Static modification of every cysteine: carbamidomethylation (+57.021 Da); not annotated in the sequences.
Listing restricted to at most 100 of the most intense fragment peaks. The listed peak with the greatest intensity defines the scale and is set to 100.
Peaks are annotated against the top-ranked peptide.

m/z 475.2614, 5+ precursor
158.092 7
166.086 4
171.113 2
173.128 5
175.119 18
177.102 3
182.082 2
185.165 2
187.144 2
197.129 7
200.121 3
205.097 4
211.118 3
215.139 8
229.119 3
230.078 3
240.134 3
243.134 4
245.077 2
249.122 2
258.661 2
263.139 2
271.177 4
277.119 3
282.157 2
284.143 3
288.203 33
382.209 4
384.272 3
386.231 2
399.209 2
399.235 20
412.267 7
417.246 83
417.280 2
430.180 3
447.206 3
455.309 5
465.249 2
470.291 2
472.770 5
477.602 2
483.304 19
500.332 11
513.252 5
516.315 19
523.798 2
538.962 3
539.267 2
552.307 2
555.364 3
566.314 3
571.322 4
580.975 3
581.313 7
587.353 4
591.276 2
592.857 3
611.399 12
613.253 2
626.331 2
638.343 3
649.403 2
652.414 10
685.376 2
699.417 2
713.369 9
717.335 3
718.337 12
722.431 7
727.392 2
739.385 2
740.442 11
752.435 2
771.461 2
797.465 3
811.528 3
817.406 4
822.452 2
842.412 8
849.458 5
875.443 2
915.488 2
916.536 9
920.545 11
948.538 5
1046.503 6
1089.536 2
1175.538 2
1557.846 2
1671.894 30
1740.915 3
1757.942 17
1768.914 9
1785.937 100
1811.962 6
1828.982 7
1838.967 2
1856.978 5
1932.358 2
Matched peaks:
- 175.119: y1+
- 288.203: y2+
- 417.246: y3+
- 516.315: y4+
- 258.661: y4++
- 587.353: y5+
- 412.267: b4+
- 483.304: b5+
- 611.399: b6+
- 740.442: b7+
- 797.465: b8+
- 399.235: b8++
- 472.770: b9++
- 1557.846: b14+
- 538.962: b15+++
- 1671.894: b16+
- 1785.937: b17+
- 1856.978: b18+
- 158.092: y1-NH3+
- 271.177: y2-NH3+
- 200.121: y3-H2O++
- 211.118: b2-NH3+
- 282.157: b3-NH3+
- 722.431: b7-H2O+
- 1768.914: b17-NH3+
- 1838.967: b18-H2O+
- 384.272: a4+
- 455.309: a5+
- 1757.942: a17+
- 1828.982: a18+
- 171.113: int(AV)
- 177.102: int(GF-CO)
- 205.097: int(GF)
- 215.139: int(EI-CO)
- 229.119: int(VE)
- 243.134: int(EI)
- 249.122: int(FE-CO)
- 277.119: int(FE)
- 399.209: int(RQGG)
Peptide candidates: {"ARAIAKEGFESIRQGGNAVEIR": "high"}
Mods: none; Monoisotopic mass: 2371.2720 Da; Explained intensity: 67%; Protein match: Chaperonin homolog Hsp-60, mitochondrial (hsp-60, P50140); Taxon: Caenorhabditis elegans

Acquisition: Sample species: Caenorhabditis elegans. Sample details: strain: syp-4::ha(ie29); gfp::cosa-1(meIs8); genotype: HA-tagged SYP-4, GFP-tagged COSA-1; material: meiotic nuclei from germline; time: young adult (48 hours after L1); medium: peptone-enriched nematode growth medium with E. coli OP50; treatment: bait: anti-HA antibody (SYP-4::HA); extract: anti-HA immunoprecipitation, in-gel digestion. The proteins underwent chymotrypsin digestion.